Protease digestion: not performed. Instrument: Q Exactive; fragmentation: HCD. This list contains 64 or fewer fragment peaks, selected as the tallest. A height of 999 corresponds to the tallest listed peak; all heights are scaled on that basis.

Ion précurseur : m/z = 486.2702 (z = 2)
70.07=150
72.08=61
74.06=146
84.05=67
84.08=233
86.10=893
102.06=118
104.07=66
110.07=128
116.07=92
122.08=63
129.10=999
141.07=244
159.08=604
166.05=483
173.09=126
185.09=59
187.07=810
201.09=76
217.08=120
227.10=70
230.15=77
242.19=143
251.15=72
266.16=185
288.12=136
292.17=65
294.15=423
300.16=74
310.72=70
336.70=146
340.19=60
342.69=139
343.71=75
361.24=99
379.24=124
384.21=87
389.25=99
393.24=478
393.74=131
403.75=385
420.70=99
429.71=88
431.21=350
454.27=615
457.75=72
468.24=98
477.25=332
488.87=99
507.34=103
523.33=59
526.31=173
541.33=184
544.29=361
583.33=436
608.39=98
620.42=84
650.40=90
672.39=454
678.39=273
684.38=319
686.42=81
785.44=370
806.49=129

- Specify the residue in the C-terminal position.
  Methionine (M)

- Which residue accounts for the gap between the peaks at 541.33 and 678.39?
  The separation is 137.06, consistent with histidine (H) at residue mass 137.06.

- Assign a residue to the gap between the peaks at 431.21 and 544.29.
  Spacing 113.08 -> leucine or isoleucine (L/I), residue mass 113.08.

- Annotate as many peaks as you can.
  y1 +M[Oxidation] = 166.05, y2 +K = 294.15, y3 +H = 431.21, y4 +I = 544.29, y5 +K = 672.39, y5^2+ = 336.70, y6^2+ +I = 393.24, b2 +GE = 187.07, b3 +I = 300.16, b5 +KI = 541.33, b6 +H = 678.39, b7 +K = 806.49, b7^2+ = 403.75, y2-64 = 230.15, y5-64 = 608.39, y6-64^2+ = 361.24, b5-18 = 523.33, a2 = 159.08, prec-64^2+ = 454.27, internal IK = 242.19, internal IH = 251.15, internal HK = 266.16, internal KIH = 379.24, internal KIHK = 507.34, immonium E-18 = 84.05, immonium K-17 = 84.08, immonium L/I = 86.10, immonium E = 102.06, immonium H = 110.07

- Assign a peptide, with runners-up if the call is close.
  {"GEIKIHKM[Oxidation]": "firm"}
Probable second peptide in the scan: GETTGHRTL [z=2] - b3 = 288.12, y3 = 389.25, y4 = 526.31, y5 = 583.33, y6 = 684.38